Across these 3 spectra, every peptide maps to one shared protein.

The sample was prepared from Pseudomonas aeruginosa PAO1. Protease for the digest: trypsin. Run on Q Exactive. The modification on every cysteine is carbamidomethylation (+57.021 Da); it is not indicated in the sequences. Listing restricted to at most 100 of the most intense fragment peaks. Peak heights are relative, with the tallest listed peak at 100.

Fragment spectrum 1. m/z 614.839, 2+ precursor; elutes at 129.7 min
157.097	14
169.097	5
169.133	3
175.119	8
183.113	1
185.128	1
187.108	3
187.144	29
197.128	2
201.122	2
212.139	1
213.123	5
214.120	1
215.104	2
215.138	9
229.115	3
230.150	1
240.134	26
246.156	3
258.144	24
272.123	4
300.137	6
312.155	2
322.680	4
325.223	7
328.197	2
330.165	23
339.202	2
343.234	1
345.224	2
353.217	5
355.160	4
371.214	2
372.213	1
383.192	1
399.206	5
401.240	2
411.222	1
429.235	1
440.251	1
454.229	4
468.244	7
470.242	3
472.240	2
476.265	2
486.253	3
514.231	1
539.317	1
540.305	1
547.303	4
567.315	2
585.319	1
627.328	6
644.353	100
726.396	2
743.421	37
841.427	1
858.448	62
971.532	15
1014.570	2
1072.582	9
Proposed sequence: GVTIDVPAMVAR, probability 99%
Peak annotations: y6 = 644.353 | y8 = 858.448 | y7 = 743.421 | internal TI-CO = 187.144 | b3-H2O = 240.134 | b3 = 258.144 | internal TID = 330.165 | y9 = 971.532 | b2 = 157.097 | internal TI = 215.138 | y10 = 1072.582 | y1 = 175.119 | b5-H2O = 468.244 | internal PAM = 300.137 | y6-NH3 = 627.328 | b4-H2O = 353.217 | internal PA = 169.097 | internal VPAM = 399.206 | y5 = 547.303 | y6++ = 322.680 | y2 = 246.156 | internal VP-CO = 169.133 | internal DV-CO = 187.108 | b5 = 486.253 | internal PAMVA = 470.242 | internal DVP = 312.155 | y4 = 476.265 | internal VT = 201.122 | y3 = 345.224 | b6-H2O = 567.315 | internal VP = 197.128 | y3-NH3 = 328.197 | internal DV = 215.104 | y7-NH3 = 726.396 | internal VTID = 429.235 | y8-NH3 = 841.427 | a3 = 230.150 | b6 = 585.319 | internal VT-H2O = 183.113 | y7++ = 372.213 | internal DVPA = 383.192

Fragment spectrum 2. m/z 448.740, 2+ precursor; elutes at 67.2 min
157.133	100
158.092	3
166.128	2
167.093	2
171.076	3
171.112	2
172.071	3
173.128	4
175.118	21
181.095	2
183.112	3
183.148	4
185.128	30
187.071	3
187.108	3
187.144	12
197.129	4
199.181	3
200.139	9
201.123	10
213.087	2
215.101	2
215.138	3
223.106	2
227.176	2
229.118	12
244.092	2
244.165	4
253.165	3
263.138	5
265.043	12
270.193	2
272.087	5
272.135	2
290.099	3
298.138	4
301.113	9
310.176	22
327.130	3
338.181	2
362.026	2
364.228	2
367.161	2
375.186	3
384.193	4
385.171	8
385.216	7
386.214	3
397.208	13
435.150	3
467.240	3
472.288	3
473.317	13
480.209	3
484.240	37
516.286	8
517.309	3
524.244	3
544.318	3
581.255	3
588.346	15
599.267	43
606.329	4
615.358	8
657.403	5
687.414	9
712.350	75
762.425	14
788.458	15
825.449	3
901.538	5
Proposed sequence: ALLDSSYK, probability 99%
Peak annotations: a2 = 157.133 | y6 = 712.350 | y5 = 599.267 | y4 = 484.240 | b2 = 185.128 | y2 = 310.176 | y3 = 397.208 | internal LD = 229.118 | internal LD-CO = 201.123 | internal DSS-H2O = 272.087 | internal DSS = 290.099 | y5-H2O = 581.255 | internal LL-CO = 199.181 | internal LL = 227.176

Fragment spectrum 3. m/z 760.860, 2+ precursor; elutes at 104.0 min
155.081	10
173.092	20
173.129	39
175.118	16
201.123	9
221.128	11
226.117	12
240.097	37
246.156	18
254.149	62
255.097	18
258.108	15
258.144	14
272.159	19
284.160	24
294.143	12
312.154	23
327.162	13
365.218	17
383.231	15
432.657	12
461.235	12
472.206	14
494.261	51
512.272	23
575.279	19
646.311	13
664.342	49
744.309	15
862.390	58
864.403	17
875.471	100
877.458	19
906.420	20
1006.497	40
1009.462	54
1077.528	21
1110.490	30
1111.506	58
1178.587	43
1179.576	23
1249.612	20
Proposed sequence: [Gln->pyro-Glu]-QVTVTFTDANGEQK, probability 90%
Peak annotations: y8 = 862.390 | y9 = 1009.462 | b5-H2O = 494.261 | a3 = 284.160 | b5 = 512.272 | b3 = 312.154 | y5 = 575.279 | y7-NH3 = 744.309 | y2-NH3 = 258.144 | y6 = 646.311 | b3-H2O = 294.143 | y4 = 461.235

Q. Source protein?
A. Dihydrolipoyl dehydrogenase (lpdG, Q9I3D1).

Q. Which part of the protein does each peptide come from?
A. ALLDSSYK (59-66), GVTIDVPAMVAR (83-94), QVTVTFTDANGEQK (254-267).

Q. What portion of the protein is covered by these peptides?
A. The peptides cover 34 of the 478 residues, i.e. 7%.